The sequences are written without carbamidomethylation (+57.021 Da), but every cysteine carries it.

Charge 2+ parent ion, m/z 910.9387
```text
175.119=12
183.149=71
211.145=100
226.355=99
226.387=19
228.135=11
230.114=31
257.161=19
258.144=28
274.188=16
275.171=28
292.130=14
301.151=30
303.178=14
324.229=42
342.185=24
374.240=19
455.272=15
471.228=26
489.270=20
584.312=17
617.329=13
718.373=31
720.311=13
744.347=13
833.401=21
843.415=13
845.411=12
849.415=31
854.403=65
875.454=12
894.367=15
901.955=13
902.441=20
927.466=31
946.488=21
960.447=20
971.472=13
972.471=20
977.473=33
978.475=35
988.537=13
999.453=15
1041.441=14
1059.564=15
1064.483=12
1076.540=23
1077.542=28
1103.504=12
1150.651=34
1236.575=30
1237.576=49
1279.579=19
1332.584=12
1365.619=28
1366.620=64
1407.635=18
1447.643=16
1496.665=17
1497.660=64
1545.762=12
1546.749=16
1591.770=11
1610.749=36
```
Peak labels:
ion	m/z
y2	275.17
y3	374.24
y4	489.27
y5	617.33
y6	718.37
y7	849.42
y8	977.47
y9	1076.54
y10	1236.58
y11	1365.62
y12	1496.67
b2	211.15
b3	324.23
b4	455.27
b5	584.31
b6	744.35
b7	843.42
b8	971.47
y2-H2O	257.16
y2-NH3	258.14
y8-NH3	960.45
a2	183.15
int. PLM	342.19
int. PLME	471.23
b8 isotope	972.47
y8 isotope	978.48
y9 isotope	1077.54
y10 isotope	1237.58
y11 isotope	1366.62
y12 isotope	1497.66
Peptide candidates:
* LPLMECVQMTQDVQK isolated at M+1	high, 90%
Modified residues: only the fixed ones
Monoisotopic mass: 1818.8678 Da
Explained intensity: 56%
Precursor neutral mass: 1819.863 Da (M+1 peak)
Order taken from the database: L1-P2, Q14-K15

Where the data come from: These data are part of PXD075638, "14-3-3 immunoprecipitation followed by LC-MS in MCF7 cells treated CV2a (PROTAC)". Taxon: Homo sapiens. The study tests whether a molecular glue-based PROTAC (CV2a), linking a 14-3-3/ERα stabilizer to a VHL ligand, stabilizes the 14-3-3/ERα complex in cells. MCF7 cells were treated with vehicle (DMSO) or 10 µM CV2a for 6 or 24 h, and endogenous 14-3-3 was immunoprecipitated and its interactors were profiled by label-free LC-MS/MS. Pan-14-3-3 antibody immunoprecipitation from 1 mg lysate on protein A/G magnetic beads, on-bead trypsin digestion, C18 desalting; nanoLC C18 50 cm, 68 min gradient, Orbitrap Exploris 480, DDA HCD positive mode. Experimental condition: strain: MCF7; material: cells; extract: pan-14-3-3 immunoprecipitation. Enzyme: trypsin. The spectra come from Orbitrap Exploris 480, and fragmentation was by HCD.